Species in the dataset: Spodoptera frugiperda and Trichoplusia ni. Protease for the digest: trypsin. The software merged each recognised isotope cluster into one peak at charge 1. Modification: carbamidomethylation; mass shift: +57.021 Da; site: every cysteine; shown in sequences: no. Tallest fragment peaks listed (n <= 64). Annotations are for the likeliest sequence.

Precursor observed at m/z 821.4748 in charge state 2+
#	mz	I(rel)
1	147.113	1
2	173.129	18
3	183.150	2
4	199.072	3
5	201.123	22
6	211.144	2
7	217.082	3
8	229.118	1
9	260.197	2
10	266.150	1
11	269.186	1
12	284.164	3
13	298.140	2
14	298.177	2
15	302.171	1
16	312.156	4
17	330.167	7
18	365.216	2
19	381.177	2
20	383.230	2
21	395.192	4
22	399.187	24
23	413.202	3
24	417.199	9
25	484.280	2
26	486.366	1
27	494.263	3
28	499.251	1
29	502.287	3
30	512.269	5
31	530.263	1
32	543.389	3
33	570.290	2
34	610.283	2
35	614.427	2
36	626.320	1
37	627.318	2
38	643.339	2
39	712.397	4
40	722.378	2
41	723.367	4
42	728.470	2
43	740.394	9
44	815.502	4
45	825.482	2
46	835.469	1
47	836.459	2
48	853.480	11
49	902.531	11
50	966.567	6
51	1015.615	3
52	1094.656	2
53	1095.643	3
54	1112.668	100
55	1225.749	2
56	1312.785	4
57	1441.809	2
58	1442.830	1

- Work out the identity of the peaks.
  m/z 147.113: y1
m/z 260.197: y2
m/z 486.366: y4
m/z 543.389: y5
m/z 614.427: y6
m/z 728.470: y7
m/z 815.502: y8
m/z 902.531: y9
m/z 1015.615: y10
m/z 1112.668: y11
m/z 1225.749: y12
m/z 1312.785: y13
m/z 201.123: b2
m/z 330.167: b3
m/z 417.199: b4
m/z 1094.656: y11-H2O
m/z 1095.643: y11-NH3
m/z 312.156: b3-H2O
m/z 399.187: b4-H2O
m/z 512.269: b5-H2O
m/z 173.129: a2
m/z 302.171: a3
m/z 183.150: internal-IP-CO
m/z 199.072: internal-ES-H2O
m/z 211.144: internal-IP
m/z 217.082: internal-ES
m/z 229.118: internal-VE
m/z 298.177: internal-SIP
m/z 499.251: internal-PLSSN
m/z 570.290: internal-PLSSNA

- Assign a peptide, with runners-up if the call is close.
  TVESIPLSSNAGLIIK, probability 0.99

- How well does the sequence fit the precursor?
  The theoretical m/z is 821.4747, which gives an error of +0.1 ppm.

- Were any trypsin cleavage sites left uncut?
  None.

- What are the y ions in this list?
  y1, y2, y4, y5, y6, y7, y8, y9, y10, y11, y12 and y13.